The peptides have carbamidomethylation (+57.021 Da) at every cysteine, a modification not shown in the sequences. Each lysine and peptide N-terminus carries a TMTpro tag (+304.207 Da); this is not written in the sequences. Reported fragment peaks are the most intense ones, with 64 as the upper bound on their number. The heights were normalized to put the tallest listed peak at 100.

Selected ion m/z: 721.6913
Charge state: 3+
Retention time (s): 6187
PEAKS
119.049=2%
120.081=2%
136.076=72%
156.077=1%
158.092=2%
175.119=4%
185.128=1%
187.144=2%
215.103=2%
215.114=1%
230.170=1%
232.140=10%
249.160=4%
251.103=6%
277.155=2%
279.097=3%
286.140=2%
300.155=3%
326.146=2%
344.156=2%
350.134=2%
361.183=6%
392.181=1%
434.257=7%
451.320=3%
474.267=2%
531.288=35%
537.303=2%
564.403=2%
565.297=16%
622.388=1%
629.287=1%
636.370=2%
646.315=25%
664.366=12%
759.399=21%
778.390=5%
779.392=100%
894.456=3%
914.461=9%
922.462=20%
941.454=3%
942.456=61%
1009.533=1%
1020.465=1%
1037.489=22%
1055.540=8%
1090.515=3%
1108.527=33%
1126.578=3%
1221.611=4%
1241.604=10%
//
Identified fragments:
b4	779.392
imm(Y)	136.076
b5	942.456
y5	531.288
y10	1108.527
y6	646.315
y9	1037.489
y7	759.399
y8	922.462
b2	565.297
b3	664.366
y2	232.140
b8	1241.604
a5	914.461
b6	1055.540
b1	434.257
internal DY-CO	251.103
y3	361.183
y1	175.119
internal YI-CO	249.160
y11	1221.611
internal IAD	300.155
b7	1126.578
y10-H2O	1090.515
internal DY	279.097
y4	474.267
y1-NH3	158.092
internal VD	215.103
a2	537.303
internal ADY	350.134
y3-NH3	344.156
internal YI	277.155
a3	636.370
internal LDG	286.140
internal DYI	392.181
y9-NH3	1020.465
internal IA	185.128
y6-NH3	629.287
y2-NH3	215.114
Sequences that fit:
1) EMVDYIADYLDGIEGR - very high
Molecular formula: C89[13C]7H148N20[15N]2O32S
Cleavages seen: 15 of 15
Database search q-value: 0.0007

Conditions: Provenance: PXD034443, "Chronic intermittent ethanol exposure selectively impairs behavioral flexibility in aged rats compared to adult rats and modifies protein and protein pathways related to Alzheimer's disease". Species: Rattus norvegicus. Recorded for this sample: material: hippocampus; time: young adult (8 weeks old at start); tmt mix: ethanol gavage and water gavage rats; fraction: 20. The proteins underwent trypsin digestion. Data acquired on Q Exactive HF.